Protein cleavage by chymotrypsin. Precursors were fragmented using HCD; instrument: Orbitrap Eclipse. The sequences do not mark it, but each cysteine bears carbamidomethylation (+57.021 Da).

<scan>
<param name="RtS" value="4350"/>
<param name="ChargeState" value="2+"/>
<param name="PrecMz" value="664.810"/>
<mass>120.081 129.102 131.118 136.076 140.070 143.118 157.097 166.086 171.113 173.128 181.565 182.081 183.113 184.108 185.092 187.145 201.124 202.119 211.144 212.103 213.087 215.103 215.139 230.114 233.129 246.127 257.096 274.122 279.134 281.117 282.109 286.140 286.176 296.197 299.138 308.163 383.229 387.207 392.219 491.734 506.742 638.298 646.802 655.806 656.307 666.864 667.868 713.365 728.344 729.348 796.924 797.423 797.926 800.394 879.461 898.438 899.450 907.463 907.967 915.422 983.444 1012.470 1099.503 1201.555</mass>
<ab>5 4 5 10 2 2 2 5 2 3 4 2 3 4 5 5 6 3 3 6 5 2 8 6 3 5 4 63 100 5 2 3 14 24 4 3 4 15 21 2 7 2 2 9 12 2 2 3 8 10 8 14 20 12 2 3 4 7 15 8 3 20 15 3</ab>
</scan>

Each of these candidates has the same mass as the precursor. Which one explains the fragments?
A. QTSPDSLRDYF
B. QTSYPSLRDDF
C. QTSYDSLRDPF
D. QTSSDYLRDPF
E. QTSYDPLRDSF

Option A. Count the b and y ions that match: 9 for A, 6 for B, 5 for C, 5 for D and 5 for E.

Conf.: 0.99
Assigned peaks: 1012.470 -> y8; 1099.503 -> y9; 656.307 -> p-H2O(2+) iso1; 800.394 -> y6; 136.076 -> Y immonium; 729.348 -> b7; 655.806 -> p-H2O(2+); 915.422 -> y7; 506.742 -> y8(2+); 230.114 -> b2; 212.103 -> b2-H2O; 120.081 -> F immonium; 166.086 -> y1; 213.087 -> b2-NH3; 299.138 -> b3-H2O; 286.140 -> TSP internal; 713.365 -> y5; 983.444 -> b9-NH3; 202.119 -> a2; 491.734 -> b9-H2O(2+)